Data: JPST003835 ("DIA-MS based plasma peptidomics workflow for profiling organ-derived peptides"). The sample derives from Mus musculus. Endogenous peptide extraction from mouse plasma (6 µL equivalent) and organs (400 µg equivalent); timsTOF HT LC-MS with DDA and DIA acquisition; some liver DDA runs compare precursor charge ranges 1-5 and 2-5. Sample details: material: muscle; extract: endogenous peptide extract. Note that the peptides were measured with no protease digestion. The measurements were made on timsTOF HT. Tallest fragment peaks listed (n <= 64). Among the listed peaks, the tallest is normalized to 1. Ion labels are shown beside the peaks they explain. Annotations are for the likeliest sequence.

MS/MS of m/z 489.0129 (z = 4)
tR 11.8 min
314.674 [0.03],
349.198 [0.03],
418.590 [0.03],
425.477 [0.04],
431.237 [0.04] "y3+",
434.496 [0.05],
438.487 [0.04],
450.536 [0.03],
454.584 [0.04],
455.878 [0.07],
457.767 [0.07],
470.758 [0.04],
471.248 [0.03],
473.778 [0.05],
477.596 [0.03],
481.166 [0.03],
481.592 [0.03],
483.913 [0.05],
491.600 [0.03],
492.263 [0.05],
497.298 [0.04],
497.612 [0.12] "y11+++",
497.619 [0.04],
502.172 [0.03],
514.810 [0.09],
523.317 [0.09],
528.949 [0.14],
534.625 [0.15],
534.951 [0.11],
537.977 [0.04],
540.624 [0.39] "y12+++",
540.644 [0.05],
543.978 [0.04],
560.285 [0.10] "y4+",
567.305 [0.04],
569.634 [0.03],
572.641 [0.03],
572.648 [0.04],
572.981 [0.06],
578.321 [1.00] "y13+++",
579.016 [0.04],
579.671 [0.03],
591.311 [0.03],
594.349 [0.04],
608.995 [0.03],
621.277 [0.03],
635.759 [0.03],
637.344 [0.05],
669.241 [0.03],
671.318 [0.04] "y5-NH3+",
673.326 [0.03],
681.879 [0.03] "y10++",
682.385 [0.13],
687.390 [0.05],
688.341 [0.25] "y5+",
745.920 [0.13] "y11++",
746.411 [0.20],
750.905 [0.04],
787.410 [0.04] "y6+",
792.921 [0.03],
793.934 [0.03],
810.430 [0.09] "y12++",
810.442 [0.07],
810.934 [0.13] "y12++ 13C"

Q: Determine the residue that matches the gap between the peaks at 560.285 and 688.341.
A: The step is 128.056; glutamine (Q) has residue mass 128.059 and matches it.

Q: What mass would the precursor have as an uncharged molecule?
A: 1952.022 Da; that is (m/z − 1.00728) times 4.

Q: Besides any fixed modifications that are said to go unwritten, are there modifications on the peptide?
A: Nope.

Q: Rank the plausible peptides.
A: GYLEQYRKKVQEQQR
Assignment confidence: very strong
Competing matches: none close

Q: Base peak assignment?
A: What appears at m/z 578.321 is y13+++, namely the last 13 residues (LEQYRKKVQEQQR), charge 3+.

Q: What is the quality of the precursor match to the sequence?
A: With a calculated m/z of 489.0130, the error comes to -0.2 ppm.

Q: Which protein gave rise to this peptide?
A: Svs2 protein (Semg1, Q3B802), residues 338 to 352; it is shared, with other genes numbering 1.